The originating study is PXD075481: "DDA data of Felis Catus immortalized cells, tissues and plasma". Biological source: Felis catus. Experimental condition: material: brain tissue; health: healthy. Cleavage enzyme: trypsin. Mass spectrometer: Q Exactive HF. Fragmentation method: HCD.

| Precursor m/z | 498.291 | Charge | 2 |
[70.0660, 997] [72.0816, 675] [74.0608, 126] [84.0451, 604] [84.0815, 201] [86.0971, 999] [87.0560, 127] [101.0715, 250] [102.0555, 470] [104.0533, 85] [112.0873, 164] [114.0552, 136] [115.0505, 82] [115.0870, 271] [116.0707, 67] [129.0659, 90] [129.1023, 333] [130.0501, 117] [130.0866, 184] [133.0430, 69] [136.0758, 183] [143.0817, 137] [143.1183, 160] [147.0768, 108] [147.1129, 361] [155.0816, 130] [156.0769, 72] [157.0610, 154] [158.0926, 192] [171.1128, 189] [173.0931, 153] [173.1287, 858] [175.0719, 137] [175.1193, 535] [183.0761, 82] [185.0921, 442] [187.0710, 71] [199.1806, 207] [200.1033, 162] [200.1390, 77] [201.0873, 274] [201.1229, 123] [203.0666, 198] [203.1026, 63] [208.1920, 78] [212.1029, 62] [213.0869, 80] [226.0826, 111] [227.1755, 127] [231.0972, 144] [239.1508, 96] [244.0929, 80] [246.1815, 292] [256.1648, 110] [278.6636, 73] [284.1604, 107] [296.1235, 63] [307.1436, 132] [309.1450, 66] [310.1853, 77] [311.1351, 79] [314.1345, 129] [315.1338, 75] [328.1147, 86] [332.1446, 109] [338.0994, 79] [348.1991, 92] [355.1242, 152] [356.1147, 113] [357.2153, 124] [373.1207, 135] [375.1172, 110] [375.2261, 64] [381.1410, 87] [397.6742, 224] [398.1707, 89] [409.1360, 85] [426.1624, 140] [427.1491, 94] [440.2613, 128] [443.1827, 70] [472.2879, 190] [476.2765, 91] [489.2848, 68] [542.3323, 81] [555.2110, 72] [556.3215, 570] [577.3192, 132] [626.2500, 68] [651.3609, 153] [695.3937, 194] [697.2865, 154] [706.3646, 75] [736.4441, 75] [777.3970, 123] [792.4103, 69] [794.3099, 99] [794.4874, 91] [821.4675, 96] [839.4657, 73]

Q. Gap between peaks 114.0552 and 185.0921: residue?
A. Gap 71.0369: alanine (A), residue mass 71.0371.

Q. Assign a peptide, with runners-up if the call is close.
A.
- (+42.01)-AAVRPNLGR (prob. 0.99)

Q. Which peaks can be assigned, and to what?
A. 86.10 -> imm(L/I) | 70.07 -> imm(P) | 72.08 -> imm(V) | 556.32 -> y5 | 175.12 -> y1 | 185.09 -> b2 | 695.39 -> y6-17 | 158.09 -> y1-17 | 112.09 -> imm(R-17) | 651.36 -> b6 | 114.06 -> b1 | 440.26 -> b4 | 87.06 -> imm(N) | 256.16 -> a3 | 284.16 -> b3 | 821.47 -> b8 | 348.20 -> y6-17^2 | 278.66 -> y5^2 | 489.28 -> prec-18^2
Likely co-fragmented peptide: ENEAQAAAETTEVK (3+, m/z 497.57): 147.11 -> y1 | 244.09 -> b2 | 246.18 -> y2 | 375.23 -> y3 | 577.32 -> y5 | 706.36 -> y6 | 777.40 -> y7